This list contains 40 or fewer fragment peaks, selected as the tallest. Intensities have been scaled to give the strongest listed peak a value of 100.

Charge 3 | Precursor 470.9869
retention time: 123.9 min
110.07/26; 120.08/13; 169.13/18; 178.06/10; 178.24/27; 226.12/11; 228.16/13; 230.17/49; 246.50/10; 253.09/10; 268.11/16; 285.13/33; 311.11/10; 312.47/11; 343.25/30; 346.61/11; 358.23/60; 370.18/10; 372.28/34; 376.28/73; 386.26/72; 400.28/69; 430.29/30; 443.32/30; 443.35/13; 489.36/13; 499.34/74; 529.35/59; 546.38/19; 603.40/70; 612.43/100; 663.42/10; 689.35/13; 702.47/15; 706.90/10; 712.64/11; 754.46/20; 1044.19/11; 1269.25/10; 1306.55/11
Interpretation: [+229.1629]-GLVLPVGGIK[+229.1629] [98%]
Modifications: a TMT 6/10/11-plex tag on the N-terminus and a TMT 6/10/11-plex tag on K10 | Molecular formula: C61[13C]8H121N13[15N]2O15 | Theoretical neutral mass: 1409.9376 Da | Explained intensity: 51% | Backbone bonds with an ion: 8 of 9 | Protein: Lon protease homolog 2, peroxisomal (LONP2, A0ABI7W5S6) | Residues: 805-814 | Organism: Felis catus | Measured neutral mass: 1409.939 Da | Order not fixed by the main ion series: G1-L2
What each peak is: 376.28 (y1); 489.36 (y2); 546.38 (y3); 603.40 (y4); 702.47 (y5); 400.28 (b2); 499.34 (b3); 612.43 (b4); 529.35 (y3-NH3); 372.28 (a2); 230.17 (cleaved tag)

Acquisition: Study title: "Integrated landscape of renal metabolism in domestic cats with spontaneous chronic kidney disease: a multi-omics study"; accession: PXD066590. Taxonomy: Felis catus. Conditions of this sample: material: kidney medulla. Enzymatic digestion was performed using trypsin. Instrument used: Orbitrap Fusion Lumos.